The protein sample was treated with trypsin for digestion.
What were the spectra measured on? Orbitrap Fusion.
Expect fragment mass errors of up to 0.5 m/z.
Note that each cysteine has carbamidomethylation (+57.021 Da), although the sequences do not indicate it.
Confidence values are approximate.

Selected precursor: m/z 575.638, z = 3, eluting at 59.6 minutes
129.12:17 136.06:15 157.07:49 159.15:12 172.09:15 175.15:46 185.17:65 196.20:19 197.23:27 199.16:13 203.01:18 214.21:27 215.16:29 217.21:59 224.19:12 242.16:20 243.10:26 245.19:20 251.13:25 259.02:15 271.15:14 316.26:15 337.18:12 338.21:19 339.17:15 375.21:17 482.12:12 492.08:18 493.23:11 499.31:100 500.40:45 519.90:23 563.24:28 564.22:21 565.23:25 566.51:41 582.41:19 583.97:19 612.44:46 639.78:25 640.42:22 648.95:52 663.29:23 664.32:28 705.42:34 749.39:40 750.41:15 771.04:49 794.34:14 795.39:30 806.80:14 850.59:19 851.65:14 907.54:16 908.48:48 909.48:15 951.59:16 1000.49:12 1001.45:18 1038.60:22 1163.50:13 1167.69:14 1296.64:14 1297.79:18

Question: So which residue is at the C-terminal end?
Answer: Arginine, symbol R.

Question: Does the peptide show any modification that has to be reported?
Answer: No, none.

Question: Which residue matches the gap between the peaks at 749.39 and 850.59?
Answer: The residue mass of threonine (T) is 101.05, which matches the gap of 101.20.

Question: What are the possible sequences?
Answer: IAMIEESTTHLPNLR (0.99)

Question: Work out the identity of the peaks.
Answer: 157.07 is a2 or y1-H2O; 175.15 is y1; 185.17 is b2; 316.26 is b3; 375.21 is y6++; 499.31 is y4; 500.40 is y4 13C; 519.90 is y9++; 612.44 is y5; 648.95 is y11++; 705.42 is y12++; 749.39 is y6; 750.41 is y6 13C; 771.04 is y13++; 806.80 is y14++; 850.59 is y7; 951.59 is y8; 1038.60 is y9; 1167.69 is y10; 1296.64 is y11